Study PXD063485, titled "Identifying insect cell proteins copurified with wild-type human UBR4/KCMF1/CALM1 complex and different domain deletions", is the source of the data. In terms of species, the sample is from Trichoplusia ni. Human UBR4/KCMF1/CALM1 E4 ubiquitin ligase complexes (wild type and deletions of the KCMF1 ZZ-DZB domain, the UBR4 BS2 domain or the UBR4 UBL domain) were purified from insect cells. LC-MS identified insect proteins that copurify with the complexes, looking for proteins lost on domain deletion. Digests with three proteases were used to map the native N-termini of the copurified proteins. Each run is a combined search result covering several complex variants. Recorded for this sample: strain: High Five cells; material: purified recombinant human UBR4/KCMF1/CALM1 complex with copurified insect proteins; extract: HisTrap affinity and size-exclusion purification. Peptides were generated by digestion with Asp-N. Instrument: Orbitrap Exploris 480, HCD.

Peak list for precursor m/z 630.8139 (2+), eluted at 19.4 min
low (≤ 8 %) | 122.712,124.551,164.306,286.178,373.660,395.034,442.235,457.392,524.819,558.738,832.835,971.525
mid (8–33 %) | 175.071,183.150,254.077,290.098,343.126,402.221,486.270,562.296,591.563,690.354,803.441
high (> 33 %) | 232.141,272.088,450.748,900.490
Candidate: DSSAPLQSKDGR (prob. 99%)
Calculated monoisotopic mass: 1259.6106 Da; Matched intensity: 78%; Cleavages seen: 6 of 11; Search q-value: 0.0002; Protein: Protein PRRC2C-like (LOC113493000, A0A7E5VE28); Position in protein: 360-371; Observed mass: 1259.613 Da; Order taken from the database: D1-S3, S8-D10, G11-R12
Explained peaks: 175.07 -> a2 | 232.14 -> y2 | 272.09 -> b3-H2O | 290.10 -> b3 | 343.13 -> b4-H2O | 402.22 -> y7^2 | 442.24 -> y8-NH3^2 | 450.75 -> y8^2 | 486.27 -> y9^2 | 562.30 -> y5 | 690.35 -> y6 | 803.44 -> y7 | 900.49 -> y8 | 971.53 -> y9